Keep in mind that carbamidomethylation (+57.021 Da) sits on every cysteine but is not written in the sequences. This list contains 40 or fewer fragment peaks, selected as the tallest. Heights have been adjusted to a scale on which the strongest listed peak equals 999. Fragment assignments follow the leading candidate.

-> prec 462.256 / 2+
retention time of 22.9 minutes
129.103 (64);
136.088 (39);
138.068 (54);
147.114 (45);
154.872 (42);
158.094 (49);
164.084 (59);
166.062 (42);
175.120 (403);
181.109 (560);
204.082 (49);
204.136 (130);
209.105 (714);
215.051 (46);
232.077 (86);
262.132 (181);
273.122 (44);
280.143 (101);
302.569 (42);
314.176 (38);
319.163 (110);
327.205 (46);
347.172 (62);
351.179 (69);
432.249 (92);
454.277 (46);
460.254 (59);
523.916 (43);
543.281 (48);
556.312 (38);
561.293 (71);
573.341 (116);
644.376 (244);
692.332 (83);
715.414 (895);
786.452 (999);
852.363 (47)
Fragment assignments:
158.094  y1-NH3
175.120  y1
181.109  a2
209.105  b2
262.132  b3-H2O
273.122  y2-NH3
280.143  b3
314.176  y6-NH3++
327.205  internal AAAL
347.172  y3
351.179  b4
460.254  y4
556.312  y5-NH3
573.341  y5
644.376  y6
715.414  y7
786.452  y8
Candidate: HAAALLGDR (high, 99%)
Modifications: none; Intensity explained: 79%; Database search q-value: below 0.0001; Order not fixed by the main ion series: G7-D8

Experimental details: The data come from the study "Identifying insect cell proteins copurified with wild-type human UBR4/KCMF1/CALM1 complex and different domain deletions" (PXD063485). Sample organism: Trichoplusia ni. Sample conditions: strain: High Five cells; material: purified recombinant human UBR4/KCMF1/CALM1 complex with copurified insect proteins; extract: HisTrap affinity and size-exclusion purification. Proteins were proteolysed with trypsin. Spectra were acquired by HCD fragmentation; the instrument was Orbitrap Exploris 480.